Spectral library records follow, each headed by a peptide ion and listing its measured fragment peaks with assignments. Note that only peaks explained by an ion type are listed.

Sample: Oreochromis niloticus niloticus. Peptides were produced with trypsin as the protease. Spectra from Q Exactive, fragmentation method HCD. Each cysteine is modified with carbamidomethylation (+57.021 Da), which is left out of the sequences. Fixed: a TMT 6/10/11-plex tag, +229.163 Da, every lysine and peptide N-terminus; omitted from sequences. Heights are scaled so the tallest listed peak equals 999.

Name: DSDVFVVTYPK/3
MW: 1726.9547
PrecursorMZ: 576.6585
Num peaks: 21
120.081 615 immonium F
136.076 486 immonium Y
173.128 49 internal-VT-CO
183.113 67 internal-VT-H2O
201.123 67 internal-VT
230.170 591 tag ion
237.168 134 y2^2
345.197 33 b1
376.275 567 y1
473.328 999 y2
547.256 337 b3
618.330 27 a4
636.393 67 y3
646.325 425 b4
737.440 80 y4
765.397 73 a5
793.393 580 b5
864.469 29 a6
892.461 214 b6
991.528 27 b7
1074.565 53 b8-H2O
Confidence: 99%

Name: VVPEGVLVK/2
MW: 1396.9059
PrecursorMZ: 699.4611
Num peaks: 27
102.055 60 immonium E
199.108 31 internal-PE-CO
227.103 53 internal-PE
230.171 922 tag ion
284.124 54 internal-PEG
301.244 355 a1
329.239 999 b1
376.276 562 y1
383.193 85 internal-VPEG
400.313 167 a2
428.308 825 b2
475.345 189 y2
485.811 39 y7^2
496.278 62 internal-PEGVL
588.430 183 y3
595.346 49 internal-PEGVLV
654.404 61 b4
687.498 30 y4
711.426 52 b5
744.520 154 y5
782.498 28 a6
810.495 81 b6
873.564 44 y6
923.578 77 b7
970.615 673 y7
1022.648 53 b8
1069.684 159 y8
Confidence: 99%

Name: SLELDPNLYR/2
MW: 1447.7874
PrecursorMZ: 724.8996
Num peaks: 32
112.087 15 immonium R-NH3
136.076 73 immonium Y
158.092 38 y1-NH3
175.119 200 y1
184.108 15 internal-PN-CO
212.103 150 internal-PN
230.170 181 tag ion
249.159 18 internal-LY-CO
277.154 15 internal-LY
289.207 40 a1
317.202 120 b1
321.155 42 y2-NH3
325.187 74 internal-PNL
338.182 28 y2
402.291 27 a2
430.286 58 b2
434.240 19 y3-NH3
451.267 10 y3
488.250 13 internal-PNLY
531.334 29 a3
548.282 20 y4-NH3
559.328 171 b3
645.334 66 y5-NH3
662.362 999 y5
672.412 58 b4
716.393 14 precursor-NH3^2
769.428 21 b5-H2O
787.439 591 b5
890.472 12 y7
998.534 47 b7
1019.513 15 y8
1132.592 18 y9
Confidence: 99%

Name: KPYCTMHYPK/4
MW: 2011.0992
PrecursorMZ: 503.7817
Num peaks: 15
104.053 58 immonium M
110.071 999 immonium H
133.043 25 immonium C(cam)
136.076 331 immonium Y
230.170 371 tag ion
237.167 58 y2^2
294.217 38 b1^2
376.275 210 y1
424.275 63 b3^2
473.328 427 y2
545.809 28 b5-H2O^2
554.814 239 b5^2
587.428 39 b1
620.334 122 b6^2
636.393 33 y3
Confidence: 99%

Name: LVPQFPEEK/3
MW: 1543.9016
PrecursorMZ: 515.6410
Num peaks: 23
101.071 65 immonium Q
102.055 57 immonium E
120.081 999 immonium F
199.108 115 internal-PE-CO
226.118 78 internal-PQ
227.102 71 internal-PE
230.170 472 tag ion
315.259 69 a1
343.254 318 b1
366.210 137 y4^2
376.275 423 y1
414.327 75 a2
442.322 629 b2
487.306 40 y2-H2O
505.318 207 y2
539.375 25 b3
616.349 40 y3-H2O
634.362 214 y3
639.440 88 a4
667.434 282 b4
731.413 273 y4
786.510 35 a5
814.502 26 b5
Confidence: 99%